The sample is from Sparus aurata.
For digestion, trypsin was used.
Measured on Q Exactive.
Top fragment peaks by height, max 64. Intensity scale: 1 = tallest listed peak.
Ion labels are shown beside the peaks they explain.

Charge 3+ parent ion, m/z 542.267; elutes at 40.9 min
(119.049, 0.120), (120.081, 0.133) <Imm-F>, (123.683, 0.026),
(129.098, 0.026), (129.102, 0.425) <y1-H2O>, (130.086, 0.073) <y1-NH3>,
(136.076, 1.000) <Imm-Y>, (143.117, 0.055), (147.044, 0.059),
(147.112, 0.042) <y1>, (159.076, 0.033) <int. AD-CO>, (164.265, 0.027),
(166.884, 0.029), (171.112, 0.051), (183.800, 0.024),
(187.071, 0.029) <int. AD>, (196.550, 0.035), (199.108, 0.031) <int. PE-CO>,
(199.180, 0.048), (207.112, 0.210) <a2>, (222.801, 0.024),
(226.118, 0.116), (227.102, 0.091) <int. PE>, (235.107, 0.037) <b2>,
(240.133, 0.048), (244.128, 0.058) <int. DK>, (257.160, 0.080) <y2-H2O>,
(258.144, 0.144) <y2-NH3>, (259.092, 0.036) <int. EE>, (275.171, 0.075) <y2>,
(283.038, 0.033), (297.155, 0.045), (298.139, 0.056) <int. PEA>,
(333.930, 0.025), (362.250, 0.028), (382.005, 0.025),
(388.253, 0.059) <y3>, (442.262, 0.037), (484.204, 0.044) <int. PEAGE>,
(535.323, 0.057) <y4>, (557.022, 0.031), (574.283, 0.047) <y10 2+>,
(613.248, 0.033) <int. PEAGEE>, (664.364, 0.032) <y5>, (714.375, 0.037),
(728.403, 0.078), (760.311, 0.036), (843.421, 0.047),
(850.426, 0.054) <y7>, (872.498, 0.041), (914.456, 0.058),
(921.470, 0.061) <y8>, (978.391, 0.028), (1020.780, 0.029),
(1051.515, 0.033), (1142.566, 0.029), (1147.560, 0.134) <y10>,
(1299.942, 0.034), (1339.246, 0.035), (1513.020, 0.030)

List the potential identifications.
YADKPEAGEEFIQK, 0.99

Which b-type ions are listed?
b2.

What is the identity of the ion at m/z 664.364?
Peak m/z 664.364 -> y5: the last 5 residues (EFIQK), charge 1+.

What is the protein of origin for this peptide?
3-hydroxyacyl-CoA dehydrogenase (HADH, A0A671WSK9), residues 77 to 90.